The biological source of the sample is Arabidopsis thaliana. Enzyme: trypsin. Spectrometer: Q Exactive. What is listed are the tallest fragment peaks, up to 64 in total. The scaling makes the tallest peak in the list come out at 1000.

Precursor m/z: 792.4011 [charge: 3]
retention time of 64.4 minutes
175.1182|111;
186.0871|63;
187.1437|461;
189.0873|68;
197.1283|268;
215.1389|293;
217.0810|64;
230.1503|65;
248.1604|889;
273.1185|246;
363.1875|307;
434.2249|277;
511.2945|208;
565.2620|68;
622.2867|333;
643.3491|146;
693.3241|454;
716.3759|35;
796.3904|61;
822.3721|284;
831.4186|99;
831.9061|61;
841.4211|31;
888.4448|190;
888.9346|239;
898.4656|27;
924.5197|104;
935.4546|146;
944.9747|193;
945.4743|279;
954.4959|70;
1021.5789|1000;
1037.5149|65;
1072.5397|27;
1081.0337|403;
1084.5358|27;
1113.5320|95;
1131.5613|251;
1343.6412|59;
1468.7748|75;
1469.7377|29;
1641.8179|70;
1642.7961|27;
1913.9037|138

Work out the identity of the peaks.
- int GQ, 186.09
- a(2), 187.14
- int TS, 189.09
- b(2)-18, 197.13
- b(2), 215.14
- int DT, 217.08
- y(2)-18, 230.15
- y(2), 248.16
- int SGQ, 273.12
- y(3), 363.19
- y(4), 434.22
- y(5), 565.26
- y(6), 622.29
- y(7), 693.32
- y(8), 822.37
- y(16)(2+), 831.42
- y(9), 935.45
- y(18)(2+), 944.97
- y(18)(2+) iso1, 945.47
- y(20)(2+), 1037.51
- y(21)(2+), 1081.03
- y(22)(2+), 1131.56

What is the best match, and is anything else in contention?
ITSGQLNAAARDELLEAGMADTK (very high)